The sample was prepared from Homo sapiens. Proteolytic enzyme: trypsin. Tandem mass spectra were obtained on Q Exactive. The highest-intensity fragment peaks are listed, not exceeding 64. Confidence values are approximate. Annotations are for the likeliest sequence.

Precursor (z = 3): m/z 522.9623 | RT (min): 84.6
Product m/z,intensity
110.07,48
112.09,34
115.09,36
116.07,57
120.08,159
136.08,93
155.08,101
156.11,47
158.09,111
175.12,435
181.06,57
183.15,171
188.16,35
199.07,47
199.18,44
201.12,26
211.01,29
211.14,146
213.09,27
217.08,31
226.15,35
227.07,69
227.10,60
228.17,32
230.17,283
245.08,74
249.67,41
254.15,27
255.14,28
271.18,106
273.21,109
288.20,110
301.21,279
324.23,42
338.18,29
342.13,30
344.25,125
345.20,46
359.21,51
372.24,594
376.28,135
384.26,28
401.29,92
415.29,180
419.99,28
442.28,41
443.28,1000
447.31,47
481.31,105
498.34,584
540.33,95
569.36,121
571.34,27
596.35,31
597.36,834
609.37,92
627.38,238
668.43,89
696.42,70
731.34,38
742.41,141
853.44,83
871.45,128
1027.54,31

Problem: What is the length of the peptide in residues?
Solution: A total of 13 residues.

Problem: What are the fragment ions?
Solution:
| m/z | ion |
|---|---|
| 175.12 | y1+ +R |
| 288.20 | y2+ +L |
| 401.29 | y3+ +L |
| 498.34 | y4+ +P |
| 249.67 | y4++ |
| 627.38 | y5+ +E |
| 742.41 | y6+ +D |
| 871.45 | y7+ +E |
| 1027.54 | y9+ +GV |
| 301.21 | b1+ +[TMT6plex]-A |
| 372.24 | b2+ +A |
| 443.28 | b3+ +A |
| 540.33 | b4+ +P |
| 597.36 | b5+ +G |
| 696.42 | b6+ +V |
| 158.09 | y1-NH3+ |
| 271.18 | y2-NH3+ |
| 384.26 | y3-NH3+ |
| 481.31 | y4-NH3+ |
| 609.37 | y5-H2O+ |
| 853.44 | y7-H2O+ |
| 273.21 | a1+ |
| 344.25 | a2+ |
| 415.29 | a3+ |
| 569.36 | a5+ |
| 668.43 | a6+ |
| 155.08 | internal PG |
| 183.15 | internal PL-CO |
| 211.14 | internal PL |
| 217.08 | internal ED-CO |
| 227.07 | internal ED-H2O |
| 227.10 | internal EP |
| 245.08 | internal ED |
| 254.15 | internal PGV |
| 324.23 | internal PLL |
| 342.13 | internal DEP |
| 112.09 | immonium R-NH3 |
| 230.17 | tag ion |

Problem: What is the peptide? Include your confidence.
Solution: [TMT6plex]-AAAPGVEDEPLLR, confident, 99%

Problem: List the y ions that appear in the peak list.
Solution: y1, y2, y3, y4, y5, y6, y7 and y9.